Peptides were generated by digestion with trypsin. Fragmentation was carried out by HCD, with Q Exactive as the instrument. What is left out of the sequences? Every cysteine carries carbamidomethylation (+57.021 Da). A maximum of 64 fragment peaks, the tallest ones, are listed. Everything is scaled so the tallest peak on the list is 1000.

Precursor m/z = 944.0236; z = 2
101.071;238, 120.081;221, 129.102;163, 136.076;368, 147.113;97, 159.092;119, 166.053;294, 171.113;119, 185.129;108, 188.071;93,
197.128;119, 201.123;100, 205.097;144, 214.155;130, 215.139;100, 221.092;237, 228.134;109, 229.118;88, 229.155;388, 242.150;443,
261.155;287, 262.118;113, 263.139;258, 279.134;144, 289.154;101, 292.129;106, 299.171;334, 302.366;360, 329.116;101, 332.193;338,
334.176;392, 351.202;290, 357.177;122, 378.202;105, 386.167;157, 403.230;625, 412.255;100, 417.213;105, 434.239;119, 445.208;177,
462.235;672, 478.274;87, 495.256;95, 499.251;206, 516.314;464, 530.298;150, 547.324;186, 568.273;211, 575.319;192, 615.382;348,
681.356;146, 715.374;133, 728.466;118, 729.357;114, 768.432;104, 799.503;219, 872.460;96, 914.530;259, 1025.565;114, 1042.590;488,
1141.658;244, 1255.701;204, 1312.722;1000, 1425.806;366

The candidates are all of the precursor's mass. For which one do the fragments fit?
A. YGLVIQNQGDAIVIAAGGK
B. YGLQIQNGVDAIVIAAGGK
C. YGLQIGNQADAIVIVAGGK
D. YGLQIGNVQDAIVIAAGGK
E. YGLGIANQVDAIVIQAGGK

Result: D, YGLQIGNVQDAIVIAAGGK.

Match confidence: almost certain
Peak annotations:
101.071  imm Q
129.102  y1-H2O
136.076  imm Y
147.113  y1
171.113  int(GL)
185.129  int(AI)
214.155  int(LQ-CO)
221.092  b2
228.134  int(VQ)
242.150  int(LQ)
261.155  y3
299.171  int(GLQ)
332.193  y4
334.176  b3
403.230  y5
412.255  int(GLQI)
434.239  a4
445.208  b4-NH3
462.235  b4
516.314  y6
547.324  a5
575.319  b5
615.382  y7
728.466  y8
729.357  b7-NH3
768.432  y16-H2O^2+
799.503  y9
914.530  y10
1025.565  y11-NH3
1042.590  y11
1141.658  y12
1255.701  y13
1312.722  y14
1425.806  y15